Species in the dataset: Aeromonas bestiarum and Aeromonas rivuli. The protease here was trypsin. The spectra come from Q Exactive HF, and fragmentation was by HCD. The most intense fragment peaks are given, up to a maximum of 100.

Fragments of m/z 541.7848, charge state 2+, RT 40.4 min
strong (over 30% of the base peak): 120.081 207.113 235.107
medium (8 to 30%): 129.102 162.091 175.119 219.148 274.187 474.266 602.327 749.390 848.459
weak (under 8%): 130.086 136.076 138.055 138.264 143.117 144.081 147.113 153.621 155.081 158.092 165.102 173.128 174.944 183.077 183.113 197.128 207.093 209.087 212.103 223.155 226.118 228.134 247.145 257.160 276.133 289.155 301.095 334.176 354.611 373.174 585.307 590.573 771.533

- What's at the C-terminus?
  Arginine (R)

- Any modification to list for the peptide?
  Modifications to report: none.

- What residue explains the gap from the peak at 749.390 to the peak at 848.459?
  gap=99.069; residue=valine (V); residue mass=99.068

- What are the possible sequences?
  SFVFQAEVR
Confidence in the match: confident, 99%

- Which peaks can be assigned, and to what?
  - y1, 175.119
- y2, 274.187
- y4, 474.266
- y5, 602.327
- y6, 749.390
- y7, 848.459
- b2, 235.107
- b3, 334.176
- y1-NH3, 158.092
- y2-NH3, 257.160
- a2, 207.113
- int FV-CO, 219.148
- int FV, 247.145
- int FQ, 276.133
- imm F, 120.081

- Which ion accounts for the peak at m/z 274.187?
  m/z: 274.187 | Ion: y2 | Description: the last 2 residues (VR), charge 1+

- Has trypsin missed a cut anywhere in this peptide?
  There are none.

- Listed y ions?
  y1, y2, y4, y5, y6 and y7.

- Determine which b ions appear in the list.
  b2 and b3.